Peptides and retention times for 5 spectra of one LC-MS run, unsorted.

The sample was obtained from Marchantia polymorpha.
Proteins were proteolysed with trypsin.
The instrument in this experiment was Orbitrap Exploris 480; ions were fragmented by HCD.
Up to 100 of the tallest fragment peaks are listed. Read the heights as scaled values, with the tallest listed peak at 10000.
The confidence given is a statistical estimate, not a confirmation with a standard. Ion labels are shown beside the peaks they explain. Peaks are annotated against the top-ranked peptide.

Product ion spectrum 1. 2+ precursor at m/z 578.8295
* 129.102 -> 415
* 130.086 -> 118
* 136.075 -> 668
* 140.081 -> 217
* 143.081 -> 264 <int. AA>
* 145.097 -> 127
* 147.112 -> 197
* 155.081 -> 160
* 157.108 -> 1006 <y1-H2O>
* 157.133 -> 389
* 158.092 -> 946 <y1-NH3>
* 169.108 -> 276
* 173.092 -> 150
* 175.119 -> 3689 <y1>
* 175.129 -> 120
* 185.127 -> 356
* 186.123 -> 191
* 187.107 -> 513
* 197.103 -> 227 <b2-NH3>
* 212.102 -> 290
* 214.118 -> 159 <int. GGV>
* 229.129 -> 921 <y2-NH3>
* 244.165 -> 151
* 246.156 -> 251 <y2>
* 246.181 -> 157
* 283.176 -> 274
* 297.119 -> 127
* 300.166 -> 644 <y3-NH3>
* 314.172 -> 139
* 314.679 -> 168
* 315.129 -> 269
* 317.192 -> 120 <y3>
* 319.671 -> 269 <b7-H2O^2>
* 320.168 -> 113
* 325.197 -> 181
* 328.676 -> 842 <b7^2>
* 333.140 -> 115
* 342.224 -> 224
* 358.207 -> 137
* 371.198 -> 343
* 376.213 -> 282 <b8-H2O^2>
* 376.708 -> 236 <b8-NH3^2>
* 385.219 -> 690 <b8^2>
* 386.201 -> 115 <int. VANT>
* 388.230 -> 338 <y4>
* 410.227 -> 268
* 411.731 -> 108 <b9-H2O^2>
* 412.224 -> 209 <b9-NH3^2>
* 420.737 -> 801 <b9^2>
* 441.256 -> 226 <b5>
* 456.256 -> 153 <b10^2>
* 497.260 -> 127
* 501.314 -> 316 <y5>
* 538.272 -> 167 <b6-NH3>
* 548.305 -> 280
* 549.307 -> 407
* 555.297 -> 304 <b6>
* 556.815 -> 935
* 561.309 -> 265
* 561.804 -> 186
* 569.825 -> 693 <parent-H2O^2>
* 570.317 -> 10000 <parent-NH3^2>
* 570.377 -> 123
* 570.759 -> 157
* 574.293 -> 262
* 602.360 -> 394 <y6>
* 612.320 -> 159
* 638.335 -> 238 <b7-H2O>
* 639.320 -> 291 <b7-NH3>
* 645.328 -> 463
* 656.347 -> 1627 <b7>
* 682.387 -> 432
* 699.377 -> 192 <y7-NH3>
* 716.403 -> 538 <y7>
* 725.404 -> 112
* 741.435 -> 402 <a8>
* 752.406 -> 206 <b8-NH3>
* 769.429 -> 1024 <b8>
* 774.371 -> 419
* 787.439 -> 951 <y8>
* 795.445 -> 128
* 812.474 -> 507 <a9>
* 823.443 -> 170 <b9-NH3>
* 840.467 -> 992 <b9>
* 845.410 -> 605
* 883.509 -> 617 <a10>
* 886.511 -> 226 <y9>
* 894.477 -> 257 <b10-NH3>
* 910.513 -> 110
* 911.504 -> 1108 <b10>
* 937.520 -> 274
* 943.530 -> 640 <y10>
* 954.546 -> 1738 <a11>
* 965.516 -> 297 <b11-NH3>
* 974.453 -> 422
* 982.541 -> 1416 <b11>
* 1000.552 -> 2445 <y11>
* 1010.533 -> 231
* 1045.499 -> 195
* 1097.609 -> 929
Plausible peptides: {"RGGVANTLAAAR": "99%"}
Looks chimeric with: LAEAEAAQEAR, charge 2, m/z 579.79; its peaks: b2 185.127, b3 314.172, y5 574.293, y6 645.328, y7 774.371, y8 845.410, y9 974.453
RT: 32.1 min

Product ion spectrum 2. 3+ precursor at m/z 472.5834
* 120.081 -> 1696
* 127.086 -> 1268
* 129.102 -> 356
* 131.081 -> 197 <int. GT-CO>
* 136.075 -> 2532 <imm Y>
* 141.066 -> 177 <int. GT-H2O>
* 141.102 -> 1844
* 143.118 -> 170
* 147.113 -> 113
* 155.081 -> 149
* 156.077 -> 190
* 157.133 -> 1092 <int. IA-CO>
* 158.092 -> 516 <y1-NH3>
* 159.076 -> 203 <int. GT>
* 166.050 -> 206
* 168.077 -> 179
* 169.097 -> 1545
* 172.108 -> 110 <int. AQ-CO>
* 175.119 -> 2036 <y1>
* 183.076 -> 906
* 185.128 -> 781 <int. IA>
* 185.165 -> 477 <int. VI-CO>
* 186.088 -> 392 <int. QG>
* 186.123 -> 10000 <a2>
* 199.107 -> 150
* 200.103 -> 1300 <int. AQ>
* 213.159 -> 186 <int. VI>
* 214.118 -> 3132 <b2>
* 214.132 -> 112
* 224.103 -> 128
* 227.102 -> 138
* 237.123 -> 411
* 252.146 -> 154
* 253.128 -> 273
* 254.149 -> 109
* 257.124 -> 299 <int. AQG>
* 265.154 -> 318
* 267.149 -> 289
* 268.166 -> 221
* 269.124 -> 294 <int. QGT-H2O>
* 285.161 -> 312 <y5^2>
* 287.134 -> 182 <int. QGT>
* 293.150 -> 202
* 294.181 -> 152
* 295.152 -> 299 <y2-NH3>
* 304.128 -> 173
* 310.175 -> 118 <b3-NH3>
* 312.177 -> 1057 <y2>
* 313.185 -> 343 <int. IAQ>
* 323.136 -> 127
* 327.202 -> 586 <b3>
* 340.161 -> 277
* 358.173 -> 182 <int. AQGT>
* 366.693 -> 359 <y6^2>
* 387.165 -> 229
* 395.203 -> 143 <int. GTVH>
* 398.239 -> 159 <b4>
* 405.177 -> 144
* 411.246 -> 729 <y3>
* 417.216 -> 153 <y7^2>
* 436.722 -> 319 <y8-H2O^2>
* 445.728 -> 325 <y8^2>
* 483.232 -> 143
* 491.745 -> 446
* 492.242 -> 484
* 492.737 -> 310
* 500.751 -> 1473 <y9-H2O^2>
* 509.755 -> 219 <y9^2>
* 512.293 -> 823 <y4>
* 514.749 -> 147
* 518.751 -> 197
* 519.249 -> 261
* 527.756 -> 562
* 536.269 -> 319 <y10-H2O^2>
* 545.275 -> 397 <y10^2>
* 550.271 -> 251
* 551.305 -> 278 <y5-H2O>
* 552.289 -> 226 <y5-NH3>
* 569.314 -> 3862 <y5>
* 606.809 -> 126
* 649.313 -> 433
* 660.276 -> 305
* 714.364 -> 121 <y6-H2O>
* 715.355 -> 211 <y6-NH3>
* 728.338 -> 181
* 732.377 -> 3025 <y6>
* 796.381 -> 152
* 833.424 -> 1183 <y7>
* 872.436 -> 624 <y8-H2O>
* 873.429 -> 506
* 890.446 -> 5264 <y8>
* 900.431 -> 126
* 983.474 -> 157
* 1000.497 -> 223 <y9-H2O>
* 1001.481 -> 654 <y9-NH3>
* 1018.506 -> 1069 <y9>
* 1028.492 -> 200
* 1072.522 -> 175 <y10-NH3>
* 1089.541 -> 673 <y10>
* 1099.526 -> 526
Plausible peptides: {"NVIAQGTYGTVHR": "99%"}
RT: 41.5 min

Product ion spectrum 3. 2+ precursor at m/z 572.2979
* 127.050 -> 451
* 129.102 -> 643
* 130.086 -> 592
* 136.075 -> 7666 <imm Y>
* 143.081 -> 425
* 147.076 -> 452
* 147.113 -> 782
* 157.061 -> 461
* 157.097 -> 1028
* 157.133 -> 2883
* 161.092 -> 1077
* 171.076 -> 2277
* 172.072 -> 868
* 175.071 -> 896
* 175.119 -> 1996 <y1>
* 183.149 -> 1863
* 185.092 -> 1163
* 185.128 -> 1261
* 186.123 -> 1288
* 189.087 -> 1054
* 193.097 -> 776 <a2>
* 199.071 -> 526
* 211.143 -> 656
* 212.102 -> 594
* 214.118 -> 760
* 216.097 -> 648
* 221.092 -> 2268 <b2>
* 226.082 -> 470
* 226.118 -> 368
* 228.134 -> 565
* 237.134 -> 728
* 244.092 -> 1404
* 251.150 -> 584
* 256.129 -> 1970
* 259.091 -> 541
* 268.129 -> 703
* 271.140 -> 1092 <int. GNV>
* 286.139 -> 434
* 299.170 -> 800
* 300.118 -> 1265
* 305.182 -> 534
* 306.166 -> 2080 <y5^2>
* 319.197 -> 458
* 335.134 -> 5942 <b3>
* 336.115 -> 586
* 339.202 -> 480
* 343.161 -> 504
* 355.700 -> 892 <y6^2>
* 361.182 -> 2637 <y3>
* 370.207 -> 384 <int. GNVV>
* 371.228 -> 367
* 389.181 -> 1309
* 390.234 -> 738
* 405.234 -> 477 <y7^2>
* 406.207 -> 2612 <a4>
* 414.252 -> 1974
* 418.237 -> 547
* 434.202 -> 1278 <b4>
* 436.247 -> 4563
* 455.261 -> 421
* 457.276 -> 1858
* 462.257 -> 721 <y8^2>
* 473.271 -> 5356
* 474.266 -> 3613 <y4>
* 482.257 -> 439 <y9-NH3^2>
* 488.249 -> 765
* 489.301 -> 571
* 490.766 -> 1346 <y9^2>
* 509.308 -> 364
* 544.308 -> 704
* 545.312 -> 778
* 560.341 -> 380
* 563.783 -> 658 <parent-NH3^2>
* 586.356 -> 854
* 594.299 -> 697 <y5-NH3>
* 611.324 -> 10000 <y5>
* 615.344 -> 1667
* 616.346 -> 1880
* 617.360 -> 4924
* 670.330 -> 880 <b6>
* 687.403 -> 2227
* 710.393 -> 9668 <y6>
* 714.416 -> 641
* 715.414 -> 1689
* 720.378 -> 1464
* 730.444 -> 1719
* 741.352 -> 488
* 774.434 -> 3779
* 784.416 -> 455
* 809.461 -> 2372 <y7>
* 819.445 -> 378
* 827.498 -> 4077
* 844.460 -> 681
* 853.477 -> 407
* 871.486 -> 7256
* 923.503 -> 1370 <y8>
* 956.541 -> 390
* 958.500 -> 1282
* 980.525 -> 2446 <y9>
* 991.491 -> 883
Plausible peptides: {"YGNVVHLGER": "99%"}
Looks chimeric with: TSEPIGAVATAK, charge 2, m/z 572.81; its peaks: y1 147.113, b2 189.087, y3 319.197, y4 390.234, y5 489.301, y6 560.341, y7 617.360, y8 730.444, y9 827.498, y10 956.541
RT: 41.9 min

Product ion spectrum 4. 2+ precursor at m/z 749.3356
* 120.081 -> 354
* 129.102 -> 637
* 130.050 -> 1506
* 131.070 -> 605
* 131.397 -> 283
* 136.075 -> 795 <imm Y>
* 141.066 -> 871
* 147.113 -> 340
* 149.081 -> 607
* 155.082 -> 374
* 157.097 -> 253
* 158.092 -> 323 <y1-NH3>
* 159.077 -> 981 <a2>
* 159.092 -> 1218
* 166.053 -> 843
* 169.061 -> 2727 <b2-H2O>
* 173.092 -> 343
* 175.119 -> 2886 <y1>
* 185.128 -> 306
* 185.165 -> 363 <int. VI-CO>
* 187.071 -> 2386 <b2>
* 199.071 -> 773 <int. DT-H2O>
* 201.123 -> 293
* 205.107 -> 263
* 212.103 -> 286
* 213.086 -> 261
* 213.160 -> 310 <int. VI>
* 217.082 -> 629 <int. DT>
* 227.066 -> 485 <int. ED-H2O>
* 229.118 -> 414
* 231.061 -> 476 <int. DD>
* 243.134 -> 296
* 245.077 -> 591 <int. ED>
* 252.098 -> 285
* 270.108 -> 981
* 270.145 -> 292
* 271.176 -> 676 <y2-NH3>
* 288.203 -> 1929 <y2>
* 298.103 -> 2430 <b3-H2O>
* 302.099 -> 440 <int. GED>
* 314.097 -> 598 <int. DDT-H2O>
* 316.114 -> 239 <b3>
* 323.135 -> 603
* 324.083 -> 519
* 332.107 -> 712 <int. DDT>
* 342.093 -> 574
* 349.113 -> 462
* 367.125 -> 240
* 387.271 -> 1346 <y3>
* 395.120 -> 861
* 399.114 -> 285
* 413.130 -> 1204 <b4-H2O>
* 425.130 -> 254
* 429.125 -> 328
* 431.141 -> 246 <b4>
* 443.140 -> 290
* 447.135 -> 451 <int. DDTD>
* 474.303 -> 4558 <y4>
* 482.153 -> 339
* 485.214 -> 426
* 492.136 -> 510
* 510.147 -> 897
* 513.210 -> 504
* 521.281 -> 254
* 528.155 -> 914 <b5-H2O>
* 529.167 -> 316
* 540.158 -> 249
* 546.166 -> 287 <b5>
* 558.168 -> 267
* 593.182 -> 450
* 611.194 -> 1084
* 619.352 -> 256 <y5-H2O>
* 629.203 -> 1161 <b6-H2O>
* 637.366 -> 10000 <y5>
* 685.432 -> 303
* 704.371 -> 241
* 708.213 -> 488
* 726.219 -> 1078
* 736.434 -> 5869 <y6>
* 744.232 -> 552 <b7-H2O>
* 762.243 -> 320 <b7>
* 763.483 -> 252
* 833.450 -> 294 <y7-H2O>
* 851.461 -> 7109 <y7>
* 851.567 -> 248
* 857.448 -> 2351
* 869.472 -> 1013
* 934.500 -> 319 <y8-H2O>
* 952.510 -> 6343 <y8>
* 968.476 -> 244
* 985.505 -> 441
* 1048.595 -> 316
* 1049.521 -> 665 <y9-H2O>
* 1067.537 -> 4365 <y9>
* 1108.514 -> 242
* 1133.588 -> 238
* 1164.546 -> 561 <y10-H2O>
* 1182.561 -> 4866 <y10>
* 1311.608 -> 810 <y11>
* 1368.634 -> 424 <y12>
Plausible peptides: {"EGEDDTDVYSVIR": "99%"}
RT: 76.1 min

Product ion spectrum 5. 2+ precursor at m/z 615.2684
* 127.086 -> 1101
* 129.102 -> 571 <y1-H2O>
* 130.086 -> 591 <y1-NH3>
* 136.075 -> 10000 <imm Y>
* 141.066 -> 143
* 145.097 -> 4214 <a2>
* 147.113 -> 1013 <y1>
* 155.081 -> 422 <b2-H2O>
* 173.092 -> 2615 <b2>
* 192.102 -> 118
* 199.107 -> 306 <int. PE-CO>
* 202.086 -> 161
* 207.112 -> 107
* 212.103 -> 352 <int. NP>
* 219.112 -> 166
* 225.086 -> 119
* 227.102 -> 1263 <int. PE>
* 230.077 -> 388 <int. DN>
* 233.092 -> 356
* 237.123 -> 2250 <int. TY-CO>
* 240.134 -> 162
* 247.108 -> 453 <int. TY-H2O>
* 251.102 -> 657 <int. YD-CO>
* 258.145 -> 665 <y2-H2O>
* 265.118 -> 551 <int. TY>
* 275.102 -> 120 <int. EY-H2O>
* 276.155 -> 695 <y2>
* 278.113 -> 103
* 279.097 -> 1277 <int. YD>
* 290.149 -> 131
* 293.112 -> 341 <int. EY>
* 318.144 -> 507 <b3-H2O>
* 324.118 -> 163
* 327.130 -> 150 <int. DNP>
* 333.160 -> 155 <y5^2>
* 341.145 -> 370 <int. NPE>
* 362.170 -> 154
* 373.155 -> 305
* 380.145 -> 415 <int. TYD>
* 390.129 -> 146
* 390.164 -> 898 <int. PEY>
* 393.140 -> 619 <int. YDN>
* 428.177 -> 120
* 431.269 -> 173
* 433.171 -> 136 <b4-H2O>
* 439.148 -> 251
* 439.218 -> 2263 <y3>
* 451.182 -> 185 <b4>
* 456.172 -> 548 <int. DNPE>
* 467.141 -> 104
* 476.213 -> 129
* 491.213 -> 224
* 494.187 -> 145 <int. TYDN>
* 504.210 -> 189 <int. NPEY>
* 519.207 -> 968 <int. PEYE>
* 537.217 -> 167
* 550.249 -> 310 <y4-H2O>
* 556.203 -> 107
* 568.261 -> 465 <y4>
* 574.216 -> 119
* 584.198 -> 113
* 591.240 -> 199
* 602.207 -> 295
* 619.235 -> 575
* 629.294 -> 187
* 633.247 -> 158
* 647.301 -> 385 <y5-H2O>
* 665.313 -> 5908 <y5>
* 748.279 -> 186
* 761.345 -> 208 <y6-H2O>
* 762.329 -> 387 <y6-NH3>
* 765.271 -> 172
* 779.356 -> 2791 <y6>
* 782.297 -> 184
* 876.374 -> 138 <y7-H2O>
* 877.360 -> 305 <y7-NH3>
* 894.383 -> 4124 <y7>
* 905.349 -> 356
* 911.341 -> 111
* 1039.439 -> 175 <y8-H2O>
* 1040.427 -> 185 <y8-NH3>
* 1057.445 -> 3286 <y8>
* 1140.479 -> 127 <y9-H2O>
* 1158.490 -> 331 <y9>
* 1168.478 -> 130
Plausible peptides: {"ATYDNPEYEK": "99%"}
RT: 37.5 min